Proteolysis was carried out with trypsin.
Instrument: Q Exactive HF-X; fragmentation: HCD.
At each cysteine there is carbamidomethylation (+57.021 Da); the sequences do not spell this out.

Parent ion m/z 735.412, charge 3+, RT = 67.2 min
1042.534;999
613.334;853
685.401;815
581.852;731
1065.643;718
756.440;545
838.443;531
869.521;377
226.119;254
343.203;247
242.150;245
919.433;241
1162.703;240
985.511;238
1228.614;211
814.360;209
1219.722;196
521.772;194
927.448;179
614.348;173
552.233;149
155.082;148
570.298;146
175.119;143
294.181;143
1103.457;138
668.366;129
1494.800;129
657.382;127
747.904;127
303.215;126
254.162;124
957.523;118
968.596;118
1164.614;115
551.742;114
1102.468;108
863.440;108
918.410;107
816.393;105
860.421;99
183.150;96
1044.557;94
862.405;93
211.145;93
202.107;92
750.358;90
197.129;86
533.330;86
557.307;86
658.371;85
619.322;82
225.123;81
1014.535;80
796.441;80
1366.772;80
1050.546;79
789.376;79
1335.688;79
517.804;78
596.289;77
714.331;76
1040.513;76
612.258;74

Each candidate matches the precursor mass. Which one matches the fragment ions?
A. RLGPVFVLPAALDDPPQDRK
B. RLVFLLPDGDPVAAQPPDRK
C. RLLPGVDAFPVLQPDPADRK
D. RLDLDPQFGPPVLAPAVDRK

D; RLDLDPQFGPPVLAPAVDRK.

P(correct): 0.99
Matched peaks:
* 155.082 = internal GP
* 197.129 = internal PV
* 226.119 = internal PQ
* 294.181 = internal PPV
* 303.215 = y2+
* 343.203 = y6++
* 521.772 = b9++
* 533.330 = y10++
* 570.298 = b10++
* 581.852 = y11++
* 613.334 = b5+
* 668.366 = b12++
* 685.401 = y6+
* 756.440 = y7+
* 796.441 = y15++
* 838.443 = b7+
* 869.521 = y8+
* 957.523 = a8+
* 968.596 = y9+
* 985.511 = b8+
* 1014.535 = a9+
* 1042.534 = b9+
* 1065.643 = y10+
* 1162.703 = y11+
* 1219.722 = y12+
* 1335.688 = b12+
* 1366.772 = y13+